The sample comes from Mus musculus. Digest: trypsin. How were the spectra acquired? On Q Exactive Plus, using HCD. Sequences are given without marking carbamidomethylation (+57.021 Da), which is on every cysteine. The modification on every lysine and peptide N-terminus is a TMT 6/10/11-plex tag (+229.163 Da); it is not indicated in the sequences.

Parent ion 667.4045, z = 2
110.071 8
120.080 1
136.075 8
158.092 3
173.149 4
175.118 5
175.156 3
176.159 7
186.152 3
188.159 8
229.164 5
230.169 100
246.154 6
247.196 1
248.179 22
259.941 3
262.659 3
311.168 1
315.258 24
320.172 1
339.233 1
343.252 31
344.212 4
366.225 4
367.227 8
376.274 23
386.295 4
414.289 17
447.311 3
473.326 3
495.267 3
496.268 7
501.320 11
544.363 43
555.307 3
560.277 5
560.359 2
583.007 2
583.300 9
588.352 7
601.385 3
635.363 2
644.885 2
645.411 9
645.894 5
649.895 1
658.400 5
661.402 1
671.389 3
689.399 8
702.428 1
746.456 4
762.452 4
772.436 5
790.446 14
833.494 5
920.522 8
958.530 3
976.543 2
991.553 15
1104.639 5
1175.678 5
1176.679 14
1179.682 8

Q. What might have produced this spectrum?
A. IASSTTPAK
ID confidence: 0.99

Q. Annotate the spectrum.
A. 230.169 (intact tag), 315.258 (a1), 343.252 (b1), 376.274 (y1), 386.295 (a2), 414.289 (b2), 447.311 (y2), 473.326 (a3), 501.320 (b3), 544.363 (y3), 560.359 (a4), 588.352 (b4), 645.411 (y4), 658.400 (precursor-H2O 2+), 661.402 (a5), 671.389 (b5-H2O), 689.399 (b5), 746.456 (y5), 762.452 (a6), 772.436 (b6-H2O), 790.446 (b6), 833.494 (y6), 920.522 (y7), 958.530 (b8), 991.553 (y8)

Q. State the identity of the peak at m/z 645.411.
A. Peak m/z 645.411 -> y4: the last 4 residues (TPAK), charge 1+.

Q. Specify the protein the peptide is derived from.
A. E3 ubiquitin-protein ligase RBBP6 (Rbbp6, P97868), residues 1200 to 1208.

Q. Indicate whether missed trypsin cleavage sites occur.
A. It has none.

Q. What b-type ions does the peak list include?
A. b1, b2, b3, b4, b5, b6 and b8.